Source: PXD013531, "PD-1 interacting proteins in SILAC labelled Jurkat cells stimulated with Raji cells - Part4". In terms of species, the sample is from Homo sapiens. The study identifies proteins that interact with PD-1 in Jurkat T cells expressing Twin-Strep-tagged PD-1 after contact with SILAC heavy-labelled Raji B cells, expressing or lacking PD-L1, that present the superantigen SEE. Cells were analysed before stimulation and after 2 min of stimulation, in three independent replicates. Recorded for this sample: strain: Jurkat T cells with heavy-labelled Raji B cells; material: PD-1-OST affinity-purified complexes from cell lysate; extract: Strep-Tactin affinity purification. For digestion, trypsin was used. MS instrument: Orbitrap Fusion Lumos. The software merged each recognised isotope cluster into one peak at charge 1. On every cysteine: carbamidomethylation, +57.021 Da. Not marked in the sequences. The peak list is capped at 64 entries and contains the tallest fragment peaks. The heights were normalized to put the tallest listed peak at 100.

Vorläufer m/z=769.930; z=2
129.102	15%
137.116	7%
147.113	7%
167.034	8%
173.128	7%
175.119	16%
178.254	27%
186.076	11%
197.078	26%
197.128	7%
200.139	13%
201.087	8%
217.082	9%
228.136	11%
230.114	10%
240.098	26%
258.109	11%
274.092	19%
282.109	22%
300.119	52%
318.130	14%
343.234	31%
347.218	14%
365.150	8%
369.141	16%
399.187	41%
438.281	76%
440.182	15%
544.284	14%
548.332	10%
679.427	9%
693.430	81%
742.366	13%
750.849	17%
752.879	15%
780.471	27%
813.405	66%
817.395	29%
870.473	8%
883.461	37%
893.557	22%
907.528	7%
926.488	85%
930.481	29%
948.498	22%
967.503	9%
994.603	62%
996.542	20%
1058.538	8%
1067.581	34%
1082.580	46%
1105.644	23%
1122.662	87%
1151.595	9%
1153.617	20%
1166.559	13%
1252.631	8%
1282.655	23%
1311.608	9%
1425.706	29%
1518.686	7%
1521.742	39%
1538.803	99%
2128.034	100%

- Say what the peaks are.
  1122.662  y10
438.281  y4
994.603  y9
300.119  b3-18
399.187  b4-18
780.471  y7
1105.644  y10-17
893.557  y8
318.130  b3
742.366  b7-17
548.332  y5-18
217.082  b2
679.427  y6
137.116  y1-18

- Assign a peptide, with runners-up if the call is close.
  DTTVQTLTLQPSVK[Label:13C(6)15N(2)] (prob. 0.99)

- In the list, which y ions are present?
  y4, y6, y7, y8, y9 and y10.

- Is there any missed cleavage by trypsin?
  The peptide contains none.

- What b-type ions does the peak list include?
  b2 and b3.

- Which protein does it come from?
  von Willebrand factor A domain-containing protein 8 (VWA8, A3KMH1), residues 810 to 823.